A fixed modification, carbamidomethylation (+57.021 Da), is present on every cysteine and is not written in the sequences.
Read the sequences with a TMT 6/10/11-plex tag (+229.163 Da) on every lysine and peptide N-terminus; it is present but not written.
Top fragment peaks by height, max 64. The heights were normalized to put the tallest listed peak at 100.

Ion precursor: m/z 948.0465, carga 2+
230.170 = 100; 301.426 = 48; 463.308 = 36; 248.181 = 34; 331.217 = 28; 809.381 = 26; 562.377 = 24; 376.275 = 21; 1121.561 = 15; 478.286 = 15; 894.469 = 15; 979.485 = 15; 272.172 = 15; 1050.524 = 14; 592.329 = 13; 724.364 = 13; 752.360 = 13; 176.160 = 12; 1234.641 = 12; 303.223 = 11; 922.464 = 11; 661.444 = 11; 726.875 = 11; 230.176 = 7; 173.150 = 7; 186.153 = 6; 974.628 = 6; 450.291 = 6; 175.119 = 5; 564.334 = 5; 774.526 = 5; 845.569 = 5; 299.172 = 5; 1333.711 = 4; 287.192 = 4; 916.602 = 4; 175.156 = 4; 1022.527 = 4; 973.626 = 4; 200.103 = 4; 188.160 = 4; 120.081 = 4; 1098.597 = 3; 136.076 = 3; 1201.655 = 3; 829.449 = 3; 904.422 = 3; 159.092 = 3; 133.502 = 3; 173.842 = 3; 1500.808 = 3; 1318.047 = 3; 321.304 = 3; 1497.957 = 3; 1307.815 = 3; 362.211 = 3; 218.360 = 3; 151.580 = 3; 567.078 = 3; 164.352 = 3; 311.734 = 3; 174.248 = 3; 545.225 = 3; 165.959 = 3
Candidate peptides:
- TFNCGIGAALVVSK (99%)
Molecular formula: C79[13C]8H145N19[15N]2O23S; Calculated monoisotopic mass: 1894.0752 Da; Bond coverage: 13 of 13; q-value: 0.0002; Taxon: Mus musculus
Explained peaks: {"y1": 376.275, "y2": 463.308, "y3": 562.377, "y4": 661.444, "y5": 774.526, "y6": 845.569, "y7": 916.602, "y8": 973.626, "b1": 331.217, "b2": 478.286, "b3": 592.329, "b4": 752.360, "b5": 809.381, "b6": 922.464, "b7": 979.485, "b8": 1050.524, "b9": 1121.561, "b10": 1234.641, "b11": 1333.711, "a1": 303.223, "a2": 450.291, "a3": 564.334, "a4": 724.364, "a6": 894.469, "a8": 1022.527, "int(GAA)": 200.103, "int(GIGA)": 299.172, "immonium F": 120.081, "tag ion": 230.170}

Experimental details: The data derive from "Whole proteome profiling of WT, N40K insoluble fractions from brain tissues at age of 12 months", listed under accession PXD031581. The sample was sourced from Mus musculus. Sample conditions: run type: fraction series; material: hippocampus; time: 12 months of age; extract: RIPA-insoluble fraction (8 M urea, 2% SDS); tmt mix: wild type and N40K transgenic; fraction: 30. The digestion used trypsin. Peptides were fragmented with HCD and the spectra were recorded on Q Exactive HF.